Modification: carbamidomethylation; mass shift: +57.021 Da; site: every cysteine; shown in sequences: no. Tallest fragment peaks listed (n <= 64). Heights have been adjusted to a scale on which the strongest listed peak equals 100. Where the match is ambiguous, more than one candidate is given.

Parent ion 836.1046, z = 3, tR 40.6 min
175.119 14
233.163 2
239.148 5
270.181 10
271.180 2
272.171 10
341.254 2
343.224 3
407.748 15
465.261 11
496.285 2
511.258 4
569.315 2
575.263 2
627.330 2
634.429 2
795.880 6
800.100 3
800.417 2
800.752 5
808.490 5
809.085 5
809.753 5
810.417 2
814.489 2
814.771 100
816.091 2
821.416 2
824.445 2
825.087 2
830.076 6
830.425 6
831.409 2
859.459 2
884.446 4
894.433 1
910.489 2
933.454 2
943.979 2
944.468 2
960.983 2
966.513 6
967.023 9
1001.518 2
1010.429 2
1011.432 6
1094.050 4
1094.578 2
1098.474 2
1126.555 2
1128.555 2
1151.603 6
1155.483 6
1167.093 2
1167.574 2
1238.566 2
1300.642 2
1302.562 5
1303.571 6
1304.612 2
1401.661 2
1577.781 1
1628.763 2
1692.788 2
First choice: VRGM[Oxidation]DITVVTTATTDDEGRALLR [90%]
Intensity explained: 54%; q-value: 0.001; Protein's organism: Frankia alni; Neutral mass: 2505.292 Da; Residues whose order the peaks leave open: V1-D5, I6-T7, V8-D15, G18-L22
Peaks accounted for:
175.119 14 y1
233.163 2 none
239.148 5 b2-NH3
270.181 10 none
271.180 2 y2-NH3
272.171 10 none
341.254 2 none
343.224 3 y6++
407.748 15 y7++
465.261 11 y8++
496.285 2 none
511.258 4 b5-CH4SO
569.315 2 none
575.263 2 b5
627.330 2 none
634.429 2 none
795.880 6 none
800.100 3 none
800.417 2 none
800.752 5 none
808.490 5 none
809.085 5 none
809.753 5 none
810.417 2 none
814.489 2 y7
814.771 100 prec-CH4SO+++
816.091 2 none
821.416 2 none
824.445 2 none
825.087 2 none
830.076 6 none
830.425 6 prec-NH3+++
831.409 2 none
859.459 2 y16++
884.446 4 none
894.433 1 none
910.489 2 none
933.454 2 none
943.979 2 none
944.468 2 none
960.983 2 none
966.513 6 y18++
967.023 9 none
1001.518 2 none
1010.429 2 none
1011.432 6 none
1094.050 4 none
1094.578 2 none
1098.474 2 none
1126.555 2 none
1128.555 2 y10-NH3
1151.603 6 none
1155.483 6 none
1167.093 2 none
1167.574 2 none
1238.566 2 none
1300.642 2 y12-NH3
1302.562 5 none
1303.571 6 none
1304.612 2 none
1401.661 2 none
1577.781 1 b15
1628.763 2 none
1692.788 2 b16

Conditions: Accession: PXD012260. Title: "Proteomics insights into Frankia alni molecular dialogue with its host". Sample source (organism): Frankia alni ACN14a. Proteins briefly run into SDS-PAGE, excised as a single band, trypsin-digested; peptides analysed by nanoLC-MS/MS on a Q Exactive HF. The sample: strain: ACN14a. Peptides were produced with trypsin as the protease.